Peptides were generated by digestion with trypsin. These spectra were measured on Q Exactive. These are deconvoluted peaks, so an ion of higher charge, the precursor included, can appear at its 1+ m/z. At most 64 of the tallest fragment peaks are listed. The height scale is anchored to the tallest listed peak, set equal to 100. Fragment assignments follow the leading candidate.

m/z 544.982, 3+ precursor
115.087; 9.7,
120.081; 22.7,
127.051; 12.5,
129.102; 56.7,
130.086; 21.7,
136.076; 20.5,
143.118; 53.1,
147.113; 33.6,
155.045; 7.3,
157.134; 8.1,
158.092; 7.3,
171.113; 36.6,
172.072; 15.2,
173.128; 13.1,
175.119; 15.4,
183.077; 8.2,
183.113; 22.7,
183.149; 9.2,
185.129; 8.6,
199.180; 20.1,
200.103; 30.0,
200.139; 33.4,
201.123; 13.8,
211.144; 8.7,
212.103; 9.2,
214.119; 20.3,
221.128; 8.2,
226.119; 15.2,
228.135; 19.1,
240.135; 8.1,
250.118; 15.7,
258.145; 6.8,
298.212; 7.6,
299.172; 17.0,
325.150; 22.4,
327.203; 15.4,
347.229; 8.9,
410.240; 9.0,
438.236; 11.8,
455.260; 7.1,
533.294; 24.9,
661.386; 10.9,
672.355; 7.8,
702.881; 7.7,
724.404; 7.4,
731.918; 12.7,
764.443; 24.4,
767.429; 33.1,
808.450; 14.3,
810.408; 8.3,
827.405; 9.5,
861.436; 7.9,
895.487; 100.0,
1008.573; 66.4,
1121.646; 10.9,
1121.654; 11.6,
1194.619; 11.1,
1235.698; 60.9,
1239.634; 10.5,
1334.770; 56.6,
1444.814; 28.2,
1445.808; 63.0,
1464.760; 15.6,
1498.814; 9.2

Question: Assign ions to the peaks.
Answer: 147.113 [y1], 347.229 [y3], 533.294 [y5], 661.386 [y6], 808.450 [y7], 895.487 [y8], 1008.573 [y9], 1121.654 [y10], 1235.698 [y11], 1334.770 [y12], 731.918 [y13 2+], 767.429 [y14 2+], 171.113 [b2], 299.172 [b3], 129.102 [y1-H2O], 130.086 [y1-NH3], 258.145 [y5-H2O 2+], 1444.814 [y13-H2O], 1445.808 [y13-NH3], 143.118 [a2], 173.128 [internal IS-CO], 183.113 [internal IS-H2O], 200.103 [internal AQ], 200.139 [internal QV-CO], 201.123 [internal IS], 214.119 [internal VN], 228.135 [internal QV], 327.203 [internal VNL], 455.260 [internal QVNL], 120.081 [Imm-F]

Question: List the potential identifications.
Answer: {"VAQVNLISFKGESLK": 0.99}

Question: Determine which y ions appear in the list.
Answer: y1, y3, y5, y6, y7, y8, y9, y10, y11, y12, y13 and y14.

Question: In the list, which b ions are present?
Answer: b2 and b3.